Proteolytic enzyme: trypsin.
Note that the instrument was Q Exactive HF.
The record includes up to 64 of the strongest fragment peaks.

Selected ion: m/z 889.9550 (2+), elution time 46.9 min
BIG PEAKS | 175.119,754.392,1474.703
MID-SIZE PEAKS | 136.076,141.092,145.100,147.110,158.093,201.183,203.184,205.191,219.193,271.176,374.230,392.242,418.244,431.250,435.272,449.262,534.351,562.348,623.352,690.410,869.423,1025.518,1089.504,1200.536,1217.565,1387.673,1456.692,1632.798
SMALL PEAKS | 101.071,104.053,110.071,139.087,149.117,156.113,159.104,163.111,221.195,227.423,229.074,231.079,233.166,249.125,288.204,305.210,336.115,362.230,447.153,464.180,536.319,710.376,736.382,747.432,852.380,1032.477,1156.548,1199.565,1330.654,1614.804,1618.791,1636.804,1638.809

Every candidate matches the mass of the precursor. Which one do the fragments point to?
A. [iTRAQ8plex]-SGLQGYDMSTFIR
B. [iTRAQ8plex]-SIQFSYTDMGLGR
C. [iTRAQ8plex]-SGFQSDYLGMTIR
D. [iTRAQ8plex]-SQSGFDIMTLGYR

A
Compare the matched b and y ions: 19 for A, 3 for B, 8 for C and 3 for D.

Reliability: 99%
Ion assignments: y6 754.39; y1 175.12; b2 449.26; y9 1089.50; y12 1387.67; b7 1025.52; b1 392.24; a3 534.35; b3 562.35; b4 690.41; y10 1217.57; imm Y 136.08; y2-NH3 271.18; y7 869.42; b2-H2O 431.25; y5 623.35; y3-NH3 418.24; y10-NH3 1200.54; y1-NH3 158.09; y3 435.27; b5 747.43; y2 288.20; y8 1032.48; y4 536.32; imm Q 101.07; tag ion 305.21; internal QGYD 464.18; y6-H2O 736.38; y11 1330.65; internal TF 249.13; imm M 104.05; y10-H2O 1199.57; b8 1156.55